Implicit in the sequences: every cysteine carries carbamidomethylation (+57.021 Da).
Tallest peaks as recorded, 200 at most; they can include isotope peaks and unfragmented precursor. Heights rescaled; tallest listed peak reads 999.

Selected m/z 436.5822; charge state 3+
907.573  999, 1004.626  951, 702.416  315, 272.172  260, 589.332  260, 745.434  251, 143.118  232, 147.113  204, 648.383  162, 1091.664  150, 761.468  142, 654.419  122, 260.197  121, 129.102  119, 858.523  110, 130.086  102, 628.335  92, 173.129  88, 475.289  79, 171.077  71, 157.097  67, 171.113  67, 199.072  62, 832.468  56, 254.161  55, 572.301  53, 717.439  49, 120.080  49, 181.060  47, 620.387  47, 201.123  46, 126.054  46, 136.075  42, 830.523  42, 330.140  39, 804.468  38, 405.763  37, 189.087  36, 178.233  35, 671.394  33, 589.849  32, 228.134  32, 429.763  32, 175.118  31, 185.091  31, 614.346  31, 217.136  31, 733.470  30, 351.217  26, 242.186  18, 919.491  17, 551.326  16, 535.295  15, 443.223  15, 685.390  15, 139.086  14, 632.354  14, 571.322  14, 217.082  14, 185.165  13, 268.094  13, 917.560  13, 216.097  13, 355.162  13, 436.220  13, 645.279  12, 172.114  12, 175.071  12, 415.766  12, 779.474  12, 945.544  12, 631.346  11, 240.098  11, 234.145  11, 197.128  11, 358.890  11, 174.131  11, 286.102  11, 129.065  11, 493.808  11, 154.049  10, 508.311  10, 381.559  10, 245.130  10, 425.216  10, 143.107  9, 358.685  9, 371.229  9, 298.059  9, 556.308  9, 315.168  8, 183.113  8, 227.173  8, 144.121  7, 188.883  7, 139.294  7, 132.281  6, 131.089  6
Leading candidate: ESSPPRPPSILK
Confidence: confident
Other possibilities: n/a
Mods: none; Intensity explained: 53%; Backbone bonds with an ion: 8 of 11; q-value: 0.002; Protein's organism: Trichoplusia ni; Measured neutral mass: 1306.725 Da; Order not fixed by the main ion series: P7-I10
Interpreted peaks: 147.113 = y1, 260.197 = y2, 654.419 = y6, 405.763 = y7(2+), 907.573 = y8, 1004.626 = y9, 1091.664 = y10, 589.849 = y11(2+), 217.082 = b2, 129.102 = y1-H2O, 130.086 = y1-NH3, 242.186 = y2-H2O, 493.808 = y9-H2O(2+), 199.072 = b2-H2O, 286.102 = b3-H2O, 189.087 = a2, 157.097 = int SP-CO, 173.129 = int SI-CO, 175.071 = int SS, 183.113 = int SI-H2O, 185.091 = int SP, 201.123 = int SI, 254.161 = int PR, 351.217 = int PPR, 508.311 = int PPSIL, 632.354 = int PPRPPS, 648.383 = int PRPPSI, 131.089 = y1-NH3 isotope, 174.131 = int SI-CO isotope

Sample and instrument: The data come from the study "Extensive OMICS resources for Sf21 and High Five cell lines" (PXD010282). The study's record names Spodoptera frugiperda and Trichoplusia ni. Sample details: strain: High Five; material: cells; extract: tryptic peptides, high pH reversed-phase prefractionated; method: MaxQuant Andromeda peak list, HCD FTMS. Peptides were generated by digestion with trypsin. Charge deconvolution was applied to those fragments whose charge was readable.